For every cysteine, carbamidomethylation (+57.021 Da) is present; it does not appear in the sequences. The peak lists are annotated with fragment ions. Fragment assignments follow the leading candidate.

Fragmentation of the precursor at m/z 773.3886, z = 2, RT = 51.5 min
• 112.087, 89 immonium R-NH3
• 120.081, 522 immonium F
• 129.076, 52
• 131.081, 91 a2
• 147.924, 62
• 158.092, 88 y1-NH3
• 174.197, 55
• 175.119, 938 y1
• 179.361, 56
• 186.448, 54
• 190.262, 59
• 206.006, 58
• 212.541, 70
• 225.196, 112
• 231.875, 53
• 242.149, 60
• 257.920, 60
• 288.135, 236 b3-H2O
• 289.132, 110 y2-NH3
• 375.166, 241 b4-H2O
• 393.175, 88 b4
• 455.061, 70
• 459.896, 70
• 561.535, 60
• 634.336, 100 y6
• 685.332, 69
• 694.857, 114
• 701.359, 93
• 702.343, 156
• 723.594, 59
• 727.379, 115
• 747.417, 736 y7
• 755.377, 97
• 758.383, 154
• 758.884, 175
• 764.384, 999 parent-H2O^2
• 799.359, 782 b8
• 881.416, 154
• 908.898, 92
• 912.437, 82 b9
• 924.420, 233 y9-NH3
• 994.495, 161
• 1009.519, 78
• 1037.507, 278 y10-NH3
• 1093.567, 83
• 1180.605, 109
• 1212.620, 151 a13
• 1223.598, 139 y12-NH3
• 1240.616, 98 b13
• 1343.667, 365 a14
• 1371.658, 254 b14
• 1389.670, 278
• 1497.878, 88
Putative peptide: ASFSVLGDILGSAMR + a sodium ion in place of a proton (+21.982 Da) (site open) [40%]
Measured neutral mass: 1544.763 Da

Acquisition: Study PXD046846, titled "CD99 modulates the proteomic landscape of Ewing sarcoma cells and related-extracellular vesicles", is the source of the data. The material is from Homo sapiens. Conditions of this sample: strain: TC-71; material: extracellular vesicles from cell culture medium; health: Ewing sarcoma; medium: IMDM with 10% vesicle-depleted fetal bovine serum; time: 24 h conditioning; extract: RIPA lysate, tryptic digest. The peptides result from digestion with trypsin. The experiment used Q Exactive as its mass spectrometer.